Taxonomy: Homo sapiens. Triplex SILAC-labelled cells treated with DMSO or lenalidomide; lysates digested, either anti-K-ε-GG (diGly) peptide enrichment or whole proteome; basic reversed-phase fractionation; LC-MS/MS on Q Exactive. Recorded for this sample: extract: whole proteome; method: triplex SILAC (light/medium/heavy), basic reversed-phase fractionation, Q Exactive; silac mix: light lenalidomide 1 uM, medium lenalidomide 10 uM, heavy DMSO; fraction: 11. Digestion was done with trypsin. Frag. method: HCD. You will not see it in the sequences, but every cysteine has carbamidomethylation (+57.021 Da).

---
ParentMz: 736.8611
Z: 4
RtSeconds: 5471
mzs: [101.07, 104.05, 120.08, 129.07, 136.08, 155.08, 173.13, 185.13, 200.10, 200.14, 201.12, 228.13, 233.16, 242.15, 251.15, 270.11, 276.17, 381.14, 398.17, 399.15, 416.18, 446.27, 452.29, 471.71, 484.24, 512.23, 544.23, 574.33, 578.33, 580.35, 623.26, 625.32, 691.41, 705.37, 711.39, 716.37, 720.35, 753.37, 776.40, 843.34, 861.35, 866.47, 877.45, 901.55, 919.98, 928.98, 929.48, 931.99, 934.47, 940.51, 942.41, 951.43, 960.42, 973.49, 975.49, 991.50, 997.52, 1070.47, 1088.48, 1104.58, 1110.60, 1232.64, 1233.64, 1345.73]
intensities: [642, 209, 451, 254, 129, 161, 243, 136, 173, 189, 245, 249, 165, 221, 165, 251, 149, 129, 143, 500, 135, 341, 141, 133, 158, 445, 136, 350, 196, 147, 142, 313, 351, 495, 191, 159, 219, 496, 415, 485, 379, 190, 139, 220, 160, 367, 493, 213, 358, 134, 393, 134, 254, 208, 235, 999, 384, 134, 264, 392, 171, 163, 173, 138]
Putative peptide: GAASEQSETVQPGDEILQLGGTAMQGLTR
Reliability: 0.99
Modifications: none | Monoisotopic mass: 2943.4244 Da | Explained intensity: 69% | Cleavages seen: 18 of 28 | Species: Homo sapiens | Observed mass: 2943.415 Da | Order taken from the database: G1-A2, S4-E5, S7-T9, P12-I16, G26-L27, T28-R29
Fragment matches: 276.17 y2; 446.27 y4; 574.33 y5; 705.37 y6; 776.40 y7; 877.45 y8; 934.47 y9; 991.50 y10; 1104.58 y11; 1232.64 y12; 1345.73 y13; 928.98 y18++; 129.07 b2; 200.10 b3; 416.18 b5; 544.23 b6; 861.35 b9; 960.42 b10; 1088.48 b11; 973.49 y10-H2O; 919.98 y18-H2O++; 398.17 b5-H2O; 843.34 b9-H2O; 942.41 b10-H2O; 1070.47 b11-H2O; 101.07 a2; 155.08 internal PG; 173.13 internal TV-CO; 200.14 internal VQ-CO; 201.12 internal TV; 228.13 internal VQ; 242.15 internal LQ; 270.11 internal PGD; 399.15 internal PGDE; 512.23 internal PGDEI; 625.32 internal PGDEIL; 104.05 M immonium; 929.48 y18++ 13C; 1233.64 y12 13C